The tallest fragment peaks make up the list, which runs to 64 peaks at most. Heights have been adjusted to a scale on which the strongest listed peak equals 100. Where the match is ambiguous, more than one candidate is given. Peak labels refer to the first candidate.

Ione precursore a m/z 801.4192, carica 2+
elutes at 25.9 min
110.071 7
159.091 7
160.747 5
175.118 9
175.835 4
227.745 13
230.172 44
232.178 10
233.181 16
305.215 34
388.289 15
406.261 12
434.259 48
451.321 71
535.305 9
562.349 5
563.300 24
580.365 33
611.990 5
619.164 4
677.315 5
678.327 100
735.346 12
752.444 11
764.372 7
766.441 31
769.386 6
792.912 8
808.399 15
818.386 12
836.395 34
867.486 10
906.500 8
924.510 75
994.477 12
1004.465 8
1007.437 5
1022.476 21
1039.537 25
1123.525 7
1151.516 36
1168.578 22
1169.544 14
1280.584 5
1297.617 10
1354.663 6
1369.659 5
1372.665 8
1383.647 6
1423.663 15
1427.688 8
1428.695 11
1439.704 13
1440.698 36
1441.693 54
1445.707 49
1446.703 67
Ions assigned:
y1 +K[TMTpro]: 451.321
y2 +E: 580.365
y3 +W: 766.441
y4 +T: 867.486
y5 +G: 924.510
y6 +N[Deamidated]: 1039.537
y7 +E: 1168.578
b1 +[TMTpro]-E: 434.259
b2 +E: 563.300
b3 +N[Deamidated]: 678.327
b4 +G: 735.346
b5 +T: 836.395
b6 +W: 1022.476
b7 +E: 1151.516
y2-18: 562.349
y5-18: 906.500
b5-18: 818.386
b6-18: 1004.465
a1: 406.261
a2: 535.305
a5: 808.399
a6: 994.477
a7: 1123.525
prec-17^2: 792.912
immonium W: 159.091
whole tag: 305.215
Leading candidate: [TMTpro]-EEN[Deamidated]GTWEK[TMTpro] 99%
Modified residues: a TMTpro tag on the N-terminus, deamidation on N3 and a TMTpro tag on K8
Chemical formula: C58[13C]14H110N12[15N]4O24
Precursor mass error: +0.5 ppm
Observed mass: 1600.824 Da
Order not fixed by the main ion series: none

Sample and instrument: Biological source: Homo sapiens. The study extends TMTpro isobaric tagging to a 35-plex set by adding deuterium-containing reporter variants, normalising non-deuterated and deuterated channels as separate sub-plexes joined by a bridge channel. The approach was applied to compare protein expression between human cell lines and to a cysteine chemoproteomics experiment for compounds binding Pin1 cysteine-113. The sample: material: cells. Proteins were digested with trypsin. Frag. method: HCD.